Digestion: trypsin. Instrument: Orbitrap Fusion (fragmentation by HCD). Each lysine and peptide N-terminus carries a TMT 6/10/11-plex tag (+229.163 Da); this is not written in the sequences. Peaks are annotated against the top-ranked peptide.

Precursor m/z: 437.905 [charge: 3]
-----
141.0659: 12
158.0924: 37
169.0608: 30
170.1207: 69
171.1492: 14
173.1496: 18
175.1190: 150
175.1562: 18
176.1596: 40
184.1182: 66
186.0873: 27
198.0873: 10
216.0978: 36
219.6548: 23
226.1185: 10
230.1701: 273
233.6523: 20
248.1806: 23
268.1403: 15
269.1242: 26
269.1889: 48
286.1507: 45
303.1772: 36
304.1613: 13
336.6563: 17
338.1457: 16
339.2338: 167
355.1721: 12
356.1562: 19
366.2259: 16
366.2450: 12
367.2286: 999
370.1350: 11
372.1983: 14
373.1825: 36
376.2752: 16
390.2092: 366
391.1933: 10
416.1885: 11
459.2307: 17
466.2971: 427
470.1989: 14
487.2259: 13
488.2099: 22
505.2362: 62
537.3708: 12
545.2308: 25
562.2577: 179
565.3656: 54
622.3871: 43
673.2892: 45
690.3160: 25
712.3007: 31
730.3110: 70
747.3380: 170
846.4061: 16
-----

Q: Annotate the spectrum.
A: y1-NH3 (158.0924); y1 (175.1190); b1++ (184.1182); internal GQ (186.0873); internal SQ-H2O (198.0873); internal SQ (216.0978); tag ion (230.1701); b2++ (233.6523); y2-NH3 (286.1507); y2 (303.1772); y6-H2O++ (336.6563); a1 (339.2338); b1 (367.2286); y3-H2O (372.1983); y3-NH3 (373.1825); y3 (390.2092); b2 (466.2971); y4-H2O (487.2259); y4-NH3 (488.2099); y4 (505.2362); a3 (537.3708); y5-NH3 (545.2308); y5 (562.2577); b3 (565.3656); b4 (622.3871); y6-NH3 (673.2892); y6 (690.3160); y7-NH3 (730.3110); y7 (747.3380); y8 (846.4061)

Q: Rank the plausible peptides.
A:
#1 HVVGQGDSQR [99%]

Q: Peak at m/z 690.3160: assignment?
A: m/z 690.3160 is due to y6, that is, the last 6 residues (QGDSQR), charge 1+.

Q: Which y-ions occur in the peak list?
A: y1, y2, y3, y4, y5, y6, y7 and y8.

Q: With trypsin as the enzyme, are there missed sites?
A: Missed cleavages: none.